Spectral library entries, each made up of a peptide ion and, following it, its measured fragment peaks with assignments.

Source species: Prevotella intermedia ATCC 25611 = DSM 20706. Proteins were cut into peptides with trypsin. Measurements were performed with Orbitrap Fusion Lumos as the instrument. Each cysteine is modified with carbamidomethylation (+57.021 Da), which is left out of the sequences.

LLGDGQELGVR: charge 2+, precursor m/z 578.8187
86.096|0.427 "immonium L/I"
110.071|0.081
129.102|0.049
136.076|0.036
147.113|0.033
158.092|0.038 "y1-NH3+"
171.113|0.034 "int LG"
175.119|0.120 "y1+"
185.165|0.106
186.087|0.034 "int GQ"
199.108|0.026
199.180|0.737 "a2+"
213.160|0.038
227.175|0.210 "b2+"
244.165|0.076
284.197|0.027 "b3+"
286.140|0.043 "int LGD"
331.209|0.097 "y3+"
444.293|0.105 "y4+"
522.781|0.160
546.271|0.054
573.335|0.122 "y5+"
601.299|0.031
701.392|0.050 "y6+"
758.415|0.317 "y7+"
814.408|0.037
818.461|0.040
850.372|0.040
861.449|0.066
873.442|0.122 "y8+"
912.456|0.030 "y9-H2O+"
913.447|0.046
930.463|1.000 "y9+"
942.448|0.028
943.451|0.093
944.455|0.196
947.504|0.049
948.519|0.031
1043.540|0.112 "y10+"
1044.547|0.125 "y10+ M+1"
Estimated probability: 99%

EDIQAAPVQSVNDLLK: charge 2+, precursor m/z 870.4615
200.103|0.109 "int QA"
227.066|0.063 "b2-H2O+"
242.150|0.172 "int IQ"
245.077|0.262 "b2+"
271.140|0.076 "int QAA"
312.155|0.117
313.187|0.046 "int IQA"
316.113|0.101
325.187|0.147 "int PVQ"
340.150|0.130 "b3-H2O+"
357.177|0.102 "int DIQ"
358.160|0.075 "b3+"
387.151|0.076
412.219|0.053 "int PVQS"
428.214|0.047 "int DIQA"
444.172|0.050
468.209|0.128 "b4-H2O+"
486.219|0.062 "b4+"
493.276|0.059
497.199|0.057
498.185|0.046
512.235|0.055
515.210|0.081
529.261|0.052 "a5+"
539.246|0.128 "b5-H2O+"
557.256|0.135 "b5+"
602.351|0.143 "y5+"
628.294|0.066 "b6+"
701.419|0.052 "y6+"
740.357|0.114
788.451|0.162 "y7+"
853.441|0.061
899.484|0.067 "y8-NH3+"
916.509|0.086 "y8+"
966.523|0.058
1015.579|0.055 "y9+"
1095.611|0.064 "y10-NH3+"
1112.630|1.000 "y10+"
1183.667|0.329 "y11+"
1254.703|0.200 "y12+"
Estimated probability: 99%

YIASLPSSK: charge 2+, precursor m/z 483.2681
83.656|0.050
86.096|0.461 "immonium L/I"
86.369|0.044
101.830|0.047
102.054|0.042
110.071|0.065
120.080|0.071
129.102|0.101 "y1-H2O+"
130.065|0.108
130.086|0.071 "y1-NH3+"
136.075|1.000 "immonium Y"
147.112|0.098 "y1+"
151.335|0.043
157.133|0.306 "int IA-CO"
178.245|0.218
183.148|0.062
185.092|0.060 "int PS"
185.128|0.078 "int IA"
187.143|0.047
234.144|0.069 "y2+"
235.107|0.080
245.918|0.042
249.159|0.919 "a2+"
254.150|0.055
261.119|0.040
269.107|0.065
277.155|0.129 "b2+"
400.219|0.054 "y4-H2O+"
418.229|0.792 "y4+"
439.696|0.080
465.207|0.057
474.208|0.100
529.737|0.048
531.315|0.077 "y5+"
618.346|0.060 "y6+"
652.294|0.091
689.382|0.702 "y7+"
729.443|0.072
783.327|0.057
878.614|0.051
Estimated probability: 99%

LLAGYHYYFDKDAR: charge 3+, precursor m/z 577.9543
110.071|0.145 "immonium H"
136.076|0.125 "immonium Y"
175.119|0.058 "y1+"
185.165|0.257
187.144|0.146
199.180|0.801 "a2+"
213.160|0.187
215.139|0.095
227.175|0.249 "b2+"
246.156|0.764 "y2+"
301.129|0.094 "int YH"
361.183|0.063 "y3+"
401.193|0.124
429.188|0.160 "int AGYH"
489.278|0.175 "y4+"
502.565|0.081 "y12+++"
564.256|0.098
592.251|0.138
603.346|0.058
604.304|0.087 "y5+"
607.783|0.283 "y9++"
680.336|0.097
689.314|0.058 "y10++"
717.825|0.197 "y11++"
718.378|0.064
719.376|0.134
751.373|0.184 "y6+"
753.344|1.000 "y12++"
809.885|0.307 "y13++"
843.398|0.204
882.438|0.063
914.435|0.372 "y7+"
938.456|0.131
939.459|0.500
942.466|0.291
1017.410|0.073
1040.507|0.159
1077.498|0.441 "y8+"
1214.554|0.068 "y9+"
1260.529|0.118
Estimated probability: 99%